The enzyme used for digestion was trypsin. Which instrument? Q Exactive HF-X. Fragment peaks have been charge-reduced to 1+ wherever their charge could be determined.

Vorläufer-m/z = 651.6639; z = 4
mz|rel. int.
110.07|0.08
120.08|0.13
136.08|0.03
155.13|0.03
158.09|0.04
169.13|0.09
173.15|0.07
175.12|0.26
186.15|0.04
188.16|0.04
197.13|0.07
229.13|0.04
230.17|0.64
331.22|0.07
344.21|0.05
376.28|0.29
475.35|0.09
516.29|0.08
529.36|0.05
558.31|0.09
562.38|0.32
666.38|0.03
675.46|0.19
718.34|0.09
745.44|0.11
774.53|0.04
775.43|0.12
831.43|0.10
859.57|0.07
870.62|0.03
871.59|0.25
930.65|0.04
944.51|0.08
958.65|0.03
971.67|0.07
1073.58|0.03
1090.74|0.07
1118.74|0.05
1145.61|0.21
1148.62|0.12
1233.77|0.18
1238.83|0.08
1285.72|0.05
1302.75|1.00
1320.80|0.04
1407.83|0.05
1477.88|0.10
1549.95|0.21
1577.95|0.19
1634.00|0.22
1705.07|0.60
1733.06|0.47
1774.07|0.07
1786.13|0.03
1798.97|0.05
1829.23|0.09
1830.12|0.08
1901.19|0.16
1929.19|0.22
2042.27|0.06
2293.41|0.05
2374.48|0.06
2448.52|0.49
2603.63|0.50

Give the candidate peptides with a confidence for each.
(tmt)-TVVMDK(tmt)SK(tmt)GVPVISVK(tmt)
Match probability: 0.99

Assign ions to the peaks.
230.17 (intact tag); 331.22 (b1); 376.28 (y1); 475.35 (y2); 529.36 (b3); 562.38 (y3); 675.46 (y4); 774.53 (y5); 775.43 (b5); 871.59 (y6); 1634.00 (b9); 1705.07 (a10); 1733.06 (b10); 1829.23 (y11); 1830.12 (b11); 1901.19 (a12); 1929.19 (b12); 2042.27 (b13); 2603.63 (p)

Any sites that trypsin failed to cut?
Cleavage was missed after K6 and K8, for a total of 2.